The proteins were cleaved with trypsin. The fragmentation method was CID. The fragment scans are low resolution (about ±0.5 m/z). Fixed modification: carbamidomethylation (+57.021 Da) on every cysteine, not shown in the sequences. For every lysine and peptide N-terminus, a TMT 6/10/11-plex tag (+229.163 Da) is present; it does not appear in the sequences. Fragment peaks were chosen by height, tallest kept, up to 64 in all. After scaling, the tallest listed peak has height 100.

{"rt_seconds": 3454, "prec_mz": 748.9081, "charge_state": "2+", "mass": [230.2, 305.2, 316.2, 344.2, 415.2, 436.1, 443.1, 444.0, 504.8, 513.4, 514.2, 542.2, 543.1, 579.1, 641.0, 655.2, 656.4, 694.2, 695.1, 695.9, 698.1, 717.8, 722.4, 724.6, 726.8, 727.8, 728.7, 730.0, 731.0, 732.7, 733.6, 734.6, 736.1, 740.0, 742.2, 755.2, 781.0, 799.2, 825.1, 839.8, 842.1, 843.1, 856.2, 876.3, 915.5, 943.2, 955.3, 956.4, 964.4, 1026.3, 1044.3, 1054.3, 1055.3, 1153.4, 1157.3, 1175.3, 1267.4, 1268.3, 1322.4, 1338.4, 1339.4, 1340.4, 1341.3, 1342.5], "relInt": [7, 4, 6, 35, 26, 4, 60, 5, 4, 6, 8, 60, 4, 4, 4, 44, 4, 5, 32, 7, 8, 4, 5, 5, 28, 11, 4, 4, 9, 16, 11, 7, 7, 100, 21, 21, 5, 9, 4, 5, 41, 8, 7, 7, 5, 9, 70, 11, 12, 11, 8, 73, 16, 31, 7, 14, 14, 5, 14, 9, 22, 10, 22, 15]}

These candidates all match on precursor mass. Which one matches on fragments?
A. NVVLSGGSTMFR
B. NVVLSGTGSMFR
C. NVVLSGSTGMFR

Answer: A (NVVLSGGSTMFR).

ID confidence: confident, 99%
Identified fragments: 641.0 -> y5; 698.1 -> y6 +G; 755.2 -> y7 +G; 842.1 -> y8 +S; 955.3 -> y9 +L; 1054.3 -> y10 +V; 1153.4 -> y11 +V; 344.2 -> b1 +N; 443.1 -> b2 +V; 542.2 -> b3 +V; 655.2 -> b4 +L; 742.2 -> b5 +S; 799.2 -> b6 +G; 856.2 -> b7 +G; 943.2 -> b8 +S; 1044.3 -> b9 +T; 1175.3 -> b10 +M; 1322.4 -> b11 +F; 436.1 -> y3-NH3; 825.1 -> y8-NH3; 1026.3 -> b9-H2O; 1157.3 -> b10-H2O; 415.2 -> a2; 514.2 -> a3; 740.0 -> parent-H2O++; 444.0 -> b2 M+1; 543.1 -> b3 M+1; 656.4 -> b4 M+1; 843.1 -> y8 M+1; 956.4 -> y9 M+1; 1055.3 -> y10 M+1